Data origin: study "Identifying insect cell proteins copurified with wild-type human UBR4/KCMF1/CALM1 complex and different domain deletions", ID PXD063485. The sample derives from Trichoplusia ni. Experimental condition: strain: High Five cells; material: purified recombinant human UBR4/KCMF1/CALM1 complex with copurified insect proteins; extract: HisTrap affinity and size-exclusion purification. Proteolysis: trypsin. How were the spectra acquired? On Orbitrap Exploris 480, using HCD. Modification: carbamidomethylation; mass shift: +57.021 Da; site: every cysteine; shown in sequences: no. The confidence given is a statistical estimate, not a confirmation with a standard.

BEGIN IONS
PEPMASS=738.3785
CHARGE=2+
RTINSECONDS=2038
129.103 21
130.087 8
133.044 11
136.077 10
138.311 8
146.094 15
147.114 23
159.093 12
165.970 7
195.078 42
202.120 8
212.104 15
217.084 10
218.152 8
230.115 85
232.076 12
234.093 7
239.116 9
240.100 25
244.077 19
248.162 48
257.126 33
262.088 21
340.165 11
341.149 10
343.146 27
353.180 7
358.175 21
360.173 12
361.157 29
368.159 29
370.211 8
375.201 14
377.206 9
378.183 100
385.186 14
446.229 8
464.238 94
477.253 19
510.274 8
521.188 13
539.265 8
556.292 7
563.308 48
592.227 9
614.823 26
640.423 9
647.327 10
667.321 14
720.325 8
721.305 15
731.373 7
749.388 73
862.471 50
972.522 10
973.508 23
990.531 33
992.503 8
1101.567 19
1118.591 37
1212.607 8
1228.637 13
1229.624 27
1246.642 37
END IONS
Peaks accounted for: [(129.10, "y(1)-H2O"), (130.09, "y(1)-NH3"), (147.11, "y(1)"), (159.09, "Imm-W"), (202.12, "a(2)"), (212.10, "b(2)-H2O"), (217.08, "int. SE"), (230.12, "b(2)"), (248.16, "y(2)"), (257.13, "int. QQ"), (340.17, "b(3)-H2O"), (341.15, "b(3)-NH3"), (358.18, "b(3)"), (370.21, "int. QQL"), (375.20, "y(6)(2+)"), (377.21, "y(3)"), (385.19, "int. QQQ"), (446.23, "y(4)-H2O"), (464.24, "y(4)"), (556.29, "int. QQLW"), (563.31, "y(5)"), (614.82, "y(10)-H2O(2+)"), (731.37, "y(6)-H2O"), (749.39, "y(6)"), (862.47, "y(7)"), (972.52, "y(8)-H2O"), (973.51, "y(8)-NH3"), (990.53, "y(8)"), (1101.57, "y(9)-NH3"), (1118.59, "y(9)"), (1228.64, "y(10)-H2O"), (1229.62, "y(10)-NH3"), (1246.64, "y(10)")]
Best match: TQQQQLWVSETK 99%
PTMs: none | Calculated monoisotopic mass: 1474.7416 Da | Backbone bonds with an ion: 10 of 11 | Precursor neutral mass: 1474.742 Da